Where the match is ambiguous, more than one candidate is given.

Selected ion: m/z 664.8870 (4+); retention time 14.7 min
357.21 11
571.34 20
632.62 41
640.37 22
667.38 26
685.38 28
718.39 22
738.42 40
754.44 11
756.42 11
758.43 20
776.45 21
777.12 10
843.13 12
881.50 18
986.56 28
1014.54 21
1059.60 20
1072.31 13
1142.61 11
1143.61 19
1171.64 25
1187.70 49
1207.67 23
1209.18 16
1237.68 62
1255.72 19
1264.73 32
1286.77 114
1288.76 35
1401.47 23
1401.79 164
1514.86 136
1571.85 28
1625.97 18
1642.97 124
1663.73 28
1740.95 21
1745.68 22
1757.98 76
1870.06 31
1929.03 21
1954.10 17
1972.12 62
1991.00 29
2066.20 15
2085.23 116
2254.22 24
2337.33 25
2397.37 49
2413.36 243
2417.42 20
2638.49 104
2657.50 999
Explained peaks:
632.62 → y22++++
667.38 → b6-H2O
685.38 → b6
718.39 → y6
776.45 → y20+++
881.50 → b8-H2O
986.56 → y17++
1014.54 → b9
1059.60 → y9
1187.70 → y10
1255.72 → b11
1286.77 → y11
1401.79 → y12
1514.86 → y13
1642.97 → y14
1740.95 → y15-NH3
1757.98 → y15
1954.10 → y17-H2O
1972.12 → y17
2085.23 → y18
2397.37 → y21-NH3
First choice: (ac)-SLSNKLTLDKLDVKGKRVVMRVD, 99%
PTMs: acetylation on the N-terminus
Elemental formula: C115H206N34O35S
Calculated monoisotopic mass: 2655.5106 Da
Source protein: Phosphoglycerate kinase 1 (Pgk1, P09411)
Protein positions: 2-24
Species: Mus musculus
Residues the ladder does not order: L2-S3, N4-K5, T7-L8, G15-R17, V18-D23

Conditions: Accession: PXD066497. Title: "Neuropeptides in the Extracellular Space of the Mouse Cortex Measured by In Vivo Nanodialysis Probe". organism=Mus musculus. The analysis was done without digesting the sample with a protease. The spectra were recorded on timsTOF Pro.